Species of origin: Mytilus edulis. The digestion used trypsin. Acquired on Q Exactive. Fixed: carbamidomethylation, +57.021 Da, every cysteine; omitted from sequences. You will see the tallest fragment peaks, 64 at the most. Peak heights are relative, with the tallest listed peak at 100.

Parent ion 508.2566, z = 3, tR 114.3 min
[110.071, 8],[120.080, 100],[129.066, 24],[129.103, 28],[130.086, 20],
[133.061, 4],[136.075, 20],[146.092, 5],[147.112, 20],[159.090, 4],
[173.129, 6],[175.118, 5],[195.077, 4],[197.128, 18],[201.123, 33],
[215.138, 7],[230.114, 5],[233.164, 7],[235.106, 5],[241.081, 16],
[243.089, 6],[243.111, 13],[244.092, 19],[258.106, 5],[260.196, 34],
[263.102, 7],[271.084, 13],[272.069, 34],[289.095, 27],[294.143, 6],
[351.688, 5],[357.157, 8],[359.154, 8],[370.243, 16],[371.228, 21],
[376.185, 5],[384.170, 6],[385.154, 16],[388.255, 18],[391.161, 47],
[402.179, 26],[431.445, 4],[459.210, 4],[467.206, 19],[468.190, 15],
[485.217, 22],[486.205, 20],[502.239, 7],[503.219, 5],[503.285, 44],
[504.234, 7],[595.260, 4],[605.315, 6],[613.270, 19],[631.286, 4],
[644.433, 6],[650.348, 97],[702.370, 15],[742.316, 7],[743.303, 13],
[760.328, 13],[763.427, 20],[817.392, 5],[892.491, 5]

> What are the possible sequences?
QCLTQELFDQLK - 99%

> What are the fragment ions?
| m/z | ion |
|---|---|
| 147.112 | y1 |
| 260.196 | y2 |
| 388.255 | y3 |
| 503.285 | y4 |
| 650.348 | y5 |
| 763.427 | y6 |
| 289.095 | b2 |
| 402.179 | b3 |
| 631.286 | b5 |
| 760.328 | b6 |
| 129.103 | y1-H2O |
| 130.086 | y1-NH3 |
| 370.243 | y3-H2O |
| 371.228 | y3-NH3 |
| 271.084 | b2-H2O |
| 272.069 | b2-NH3 |
| 384.170 | b3-H2O |
| 385.154 | b3-NH3 |
| 485.217 | b4-H2O |
| 486.205 | b4-NH3 |
| 613.270 | b5-H2O |
| 742.316 | b6-H2O |
| 743.303 | b6-NH3 |
| 197.128 | int(LT-H2O) |
| 215.138 | int(LT) |
| 230.114 | int(TQ) |
| 235.106 | int(FD-CO) |
| 244.092 | int(DQ) |
| 258.106 | int(QE) |
| 263.102 | int(FD) |
| 359.154 | int(TQE) |
| 376.185 | int(LFD) |
| 391.161 | int(FDQ) |
| 120.080 | F immonium |